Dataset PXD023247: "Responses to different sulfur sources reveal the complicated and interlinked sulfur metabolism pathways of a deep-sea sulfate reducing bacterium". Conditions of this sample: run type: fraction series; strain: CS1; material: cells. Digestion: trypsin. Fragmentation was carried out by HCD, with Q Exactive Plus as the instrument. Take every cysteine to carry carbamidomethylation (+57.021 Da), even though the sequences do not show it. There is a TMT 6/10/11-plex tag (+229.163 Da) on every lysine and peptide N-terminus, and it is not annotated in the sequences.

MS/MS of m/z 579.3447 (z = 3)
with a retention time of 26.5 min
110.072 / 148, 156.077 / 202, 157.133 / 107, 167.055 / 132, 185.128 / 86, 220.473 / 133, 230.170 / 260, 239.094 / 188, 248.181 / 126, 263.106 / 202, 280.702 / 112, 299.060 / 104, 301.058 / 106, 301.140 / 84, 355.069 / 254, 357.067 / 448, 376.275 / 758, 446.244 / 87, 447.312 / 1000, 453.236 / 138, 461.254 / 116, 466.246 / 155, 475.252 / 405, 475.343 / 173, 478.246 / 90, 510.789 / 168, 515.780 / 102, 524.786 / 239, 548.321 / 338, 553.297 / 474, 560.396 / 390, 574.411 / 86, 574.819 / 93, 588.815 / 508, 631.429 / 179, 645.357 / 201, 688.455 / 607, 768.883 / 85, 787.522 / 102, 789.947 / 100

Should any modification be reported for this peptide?
No, nothing to report.

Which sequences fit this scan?
RMETTTVGALAK - 99%

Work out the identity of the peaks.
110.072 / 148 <unassigned>, 156.077 / 202 <unassigned>, 157.133 / 107 <AL-CO internal>, 167.055 / 132 <unassigned>, 185.128 / 86 <AL internal>, 220.473 / 133 <unassigned>, 230.170 / 260 <whole tag>, 239.094 / 188 <unassigned>, 248.181 / 126 <unassigned>, 263.106 / 202 <unassigned>, 280.702 / 112 <y3++>, 299.060 / 104 <unassigned>, 301.058 / 106 <unassigned>, 301.140 / 84 <unassigned>, 355.069 / 254 <unassigned>, 357.067 / 448 <unassigned>, 376.275 / 758 <y1>, 446.244 / 87 <unassigned>, 447.312 / 1000 <y2>, 453.236 / 138 <unassigned>, 461.254 / 116 <unassigned>, 466.246 / 155 <b6-H2O++>, 475.252 / 405 <b6++>, 475.343 / 173 <unassigned>, 478.246 / 90 <unassigned>, 510.789 / 168 <unassigned>, 515.780 / 102 <b7-H2O++>, 524.786 / 239 <b7++>, 548.321 / 338 <unassigned>, 553.297 / 474 <b8++>, 560.396 / 390 <y3>, 574.411 / 86 <unassigned>, 574.819 / 93 <unassigned>, 588.815 / 508 <b9++>, 631.429 / 179 <y4>, 645.357 / 201 <b10++>, 688.455 / 607 <y5>, 768.883 / 85 <unassigned>, 787.522 / 102 <y6>, 789.947 / 100 <unassigned>

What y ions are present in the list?
y1, y2, y3, y4, y5 and y6.

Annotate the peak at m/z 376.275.
What appears at m/z 376.275 is y1, namely the last residue (K), charge 1+.